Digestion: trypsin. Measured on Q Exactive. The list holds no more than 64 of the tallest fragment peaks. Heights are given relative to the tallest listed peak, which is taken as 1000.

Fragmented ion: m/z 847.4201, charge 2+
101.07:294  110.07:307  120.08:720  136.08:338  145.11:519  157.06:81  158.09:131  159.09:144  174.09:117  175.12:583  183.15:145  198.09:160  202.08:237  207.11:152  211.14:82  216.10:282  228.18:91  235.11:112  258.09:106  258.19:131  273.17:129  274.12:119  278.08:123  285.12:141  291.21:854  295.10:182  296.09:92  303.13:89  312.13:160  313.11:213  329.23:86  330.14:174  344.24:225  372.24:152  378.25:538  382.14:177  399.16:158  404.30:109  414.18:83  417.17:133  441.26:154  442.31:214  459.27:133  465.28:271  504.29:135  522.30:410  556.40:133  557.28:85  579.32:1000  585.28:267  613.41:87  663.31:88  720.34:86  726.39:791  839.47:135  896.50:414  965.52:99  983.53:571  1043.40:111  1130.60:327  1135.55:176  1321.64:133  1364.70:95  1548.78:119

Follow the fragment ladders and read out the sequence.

Converting the precursor at m/z 847.4201 (2+) to neutral mass gives 1692.826 Da.

y ladder, starting at 19.018 for water plus a proton, read from the C-terminus:
y1 291.21: +272.19 = K(+144.10)
y2 378.25: +87.04 = S
y3 465.28: +87.03 = S
y4 522.30: +57.02 = G
y5 579.32: +57.02 = G
y6 726.39: +147.07 = F
y7 839.47: +113.08 = L/I
y8 896.50: +57.03 = G
y9 983.53: +87.03 = S
y10 1130.60: +147.07 = F
y12 1364.70: +234.10 = maybe A + Y, or F + S, or H + P; order not shown
The last y ion falls 329.13 short of MH+, which corresponds to a gap (residues unknown)

With a proton (1.007) as the starting point, the b ladder from the N-terminus reads:
b2 202.08: +201.07 = maybe N + S; order not shown
b3 330.14: +128.06 = Q
b4 417.17: +87.03 = S

b 417.17 plus y 1130.60 differs from the neutral mass plus two protons by 147.07 = F

The steps fix (201.07 Da)QSFFSGLFGGSSK[iTRAQ4plex], where a mass stands for residues that they leave open. L stands for leucine or isoleucine, which have the same mass.

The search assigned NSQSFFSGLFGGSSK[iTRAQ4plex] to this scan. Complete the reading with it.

Gap 201.07 -> NS (201.075)
The whole peptide comes to 1692.823 Da, against 1692.826 measured.

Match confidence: 99%
Interpreted peaks:
immonium Q: 101.07
immonium F: 120.08
cleaved tag: 145.11
a2: 174.09
internal-SQ-H2O: 198.09
b2: 202.08
internal-SF-CO: 207.11
internal-SQ: 216.10
internal-SF: 235.11
internal-SQS-H2O: 285.12
y1: 291.21
internal-SQS: 303.13
b3-H2O: 312.13
b3-NH3: 313.11
b3: 330.14
y2: 378.25
b4-H2O: 399.16
b4: 417.17
y3: 465.28
y4-H2O: 504.29
y4: 522.30
y10-NH3^2: 557.28
y5: 579.32
y6: 726.39
y7: 839.47
y8: 896.50
y9-H2O: 965.52
y9: 983.53
y10: 1130.60
y12: 1364.70